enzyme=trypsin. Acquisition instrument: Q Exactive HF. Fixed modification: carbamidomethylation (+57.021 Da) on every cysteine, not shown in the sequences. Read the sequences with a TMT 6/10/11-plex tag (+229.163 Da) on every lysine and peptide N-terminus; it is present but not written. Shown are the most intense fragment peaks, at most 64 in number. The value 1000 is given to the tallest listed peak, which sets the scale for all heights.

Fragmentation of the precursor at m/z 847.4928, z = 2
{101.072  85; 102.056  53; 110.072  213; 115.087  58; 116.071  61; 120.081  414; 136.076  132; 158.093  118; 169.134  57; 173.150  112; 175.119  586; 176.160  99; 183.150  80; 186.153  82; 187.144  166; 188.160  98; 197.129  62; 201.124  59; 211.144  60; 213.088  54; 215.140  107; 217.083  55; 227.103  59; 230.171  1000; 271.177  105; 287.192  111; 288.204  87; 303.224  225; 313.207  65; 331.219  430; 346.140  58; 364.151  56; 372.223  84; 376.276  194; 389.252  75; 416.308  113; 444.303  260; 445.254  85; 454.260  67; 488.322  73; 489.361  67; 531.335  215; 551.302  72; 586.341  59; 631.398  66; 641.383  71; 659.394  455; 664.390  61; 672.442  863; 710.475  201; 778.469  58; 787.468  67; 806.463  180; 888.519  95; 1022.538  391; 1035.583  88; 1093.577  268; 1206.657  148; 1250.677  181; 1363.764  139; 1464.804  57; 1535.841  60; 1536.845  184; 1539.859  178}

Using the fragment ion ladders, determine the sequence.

The precursor is at m/z 847.4928, its charge is 2+, and its neutral mass is 1692.971 Da.

y ions: C-terminus first, starting mass water plus a proton (19.018):
y1 175.119: +156.101 = R
y2 288.204: +113.085 = L/I
y3 389.252: +101.048 = T
y4 488.322: +99.070 = V
y6 672.442: +184.120 = perhaps A + L/I (order unknown)
y7 787.468: +115.026 = D
y8 888.519: +101.051 = T
y9 1035.583: +147.064 = F
y11 1250.677: +215.094 = perhaps N + T, or Q + S (order unknown)
y12 1363.764: +113.087 = L/I
From the final y ion to the full peptide (MH+): 330.21 = T with the terminal +229.16

b fragments, read from the N-terminus, starting with one proton (1.007):
b1 331.219: +330.212 = T with the terminal +229.16
b2 444.303: +113.084 = L/I
b3 531.335: +87.032 = S
b4 659.394: +128.059 = Q
b5 806.463: +147.069 = F
b7 1022.538: +216.075 = perhaps D + T, or E + S (order unknown)
b8 1093.577: +71.039 = A
b9 1206.657: +113.080 = L/I

The spectrum matches TLSQFTDALVTIR, whose calculated mass is 1692.961 Da. Caveat: nothing in these steps tells L from I.

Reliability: almost certain, 99%
Assignments: 175.119 = y1 | 288.204 = y2 | 389.252 = y3 | 488.322 = y4 | 672.442 = y6 | 787.468 = y7 | 888.519 = y8 | 1035.583 = y9 | 1250.677 = y11 | 1363.764 = y12 | 331.219 = b1 | 444.303 = b2 | 531.335 = b3 | 659.394 = b4 | 806.463 = b5 | 1022.538 = b7 | 1093.577 = b8 | 1206.657 = b9 | 158.093 = y1-NH3 | 271.177 = y2-NH3 | 372.223 = y3-NH3 | 641.383 = b4-H2O | 303.224 = a1 | 416.308 = a2 | 631.398 = a4 | 778.469 = a5 | 187.144 = int(TI-CO) | 197.129 = int(TI-H2O) | 201.124 = int(LS) | 215.140 = int(TI) | 217.083 = int(TD) | 346.140 = int(FTD-H2O) | 364.151 = int(FTD) | 101.072 = immonium Q | 120.081 = immonium F | 230.171 = intact tag